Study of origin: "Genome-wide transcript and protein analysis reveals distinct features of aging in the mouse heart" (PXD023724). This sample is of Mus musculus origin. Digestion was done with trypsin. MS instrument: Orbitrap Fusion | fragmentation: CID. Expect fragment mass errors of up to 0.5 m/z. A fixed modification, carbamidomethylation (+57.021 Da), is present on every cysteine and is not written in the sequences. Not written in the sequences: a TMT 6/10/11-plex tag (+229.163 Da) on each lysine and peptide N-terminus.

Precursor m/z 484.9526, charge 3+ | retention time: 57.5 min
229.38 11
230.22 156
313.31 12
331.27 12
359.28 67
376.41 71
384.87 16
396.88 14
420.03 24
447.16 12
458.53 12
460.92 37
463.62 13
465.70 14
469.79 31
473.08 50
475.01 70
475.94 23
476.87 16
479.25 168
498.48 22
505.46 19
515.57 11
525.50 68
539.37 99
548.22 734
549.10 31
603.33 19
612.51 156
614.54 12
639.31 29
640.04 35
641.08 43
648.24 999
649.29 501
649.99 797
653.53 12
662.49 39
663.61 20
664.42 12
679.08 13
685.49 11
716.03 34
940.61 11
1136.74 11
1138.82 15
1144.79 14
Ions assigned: y(6)++ = 469.79; y(7)++ +G = 498.48; y(8)++ +V = 548.22; b(8)++ = 539.37; y(6)-H2O++ = 460.92; parent-H2O+++ = 479.25
Peptide call: EVGVALQEK and a sodium ion in place of a proton (+21.982 Da), position not fixed by the fragments - 0.90
Protein's organism: Mus musculus